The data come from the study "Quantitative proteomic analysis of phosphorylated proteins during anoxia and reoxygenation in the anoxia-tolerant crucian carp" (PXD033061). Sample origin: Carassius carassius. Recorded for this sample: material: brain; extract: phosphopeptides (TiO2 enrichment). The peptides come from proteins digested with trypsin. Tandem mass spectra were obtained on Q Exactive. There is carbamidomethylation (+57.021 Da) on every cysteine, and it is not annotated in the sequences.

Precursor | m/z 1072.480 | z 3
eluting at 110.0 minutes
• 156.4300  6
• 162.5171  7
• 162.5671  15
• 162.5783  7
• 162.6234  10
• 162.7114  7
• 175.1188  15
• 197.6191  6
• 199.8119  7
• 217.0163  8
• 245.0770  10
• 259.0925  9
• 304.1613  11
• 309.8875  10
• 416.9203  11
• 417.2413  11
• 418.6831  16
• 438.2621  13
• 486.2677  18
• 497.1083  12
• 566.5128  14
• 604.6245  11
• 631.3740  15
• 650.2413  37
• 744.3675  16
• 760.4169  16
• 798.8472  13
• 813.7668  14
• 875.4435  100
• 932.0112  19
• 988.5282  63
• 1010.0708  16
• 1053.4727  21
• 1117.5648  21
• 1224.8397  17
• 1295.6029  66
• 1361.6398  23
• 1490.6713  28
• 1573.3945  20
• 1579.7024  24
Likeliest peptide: VETRPPEDEIEGDEEEDEELDETLLER
Confidence: 0.99
Alternative assignments: -
PTMs: none | Explained intensity: 61% | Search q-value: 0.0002 | Protein: Mitochondrial import receptor subunit TOM22 homolog (tomm22, A0A6P6QGK4) | Protein positions: 14-40 | Neutral mass: 3214.418 Da
Fragment ions:
175.1188: y1
245.0770: int ED
259.0925: int EE
304.1613: y2
417.2413: y3
486.2677: b4
631.3740: y5
760.4169: y6
798.8472: b14++
875.4435: y7
988.5282: y8
1053.4727: b9
1117.5648: y9
1295.6029: b11
1361.6398: y11
1490.6713: y12
1579.7024: b14-NH3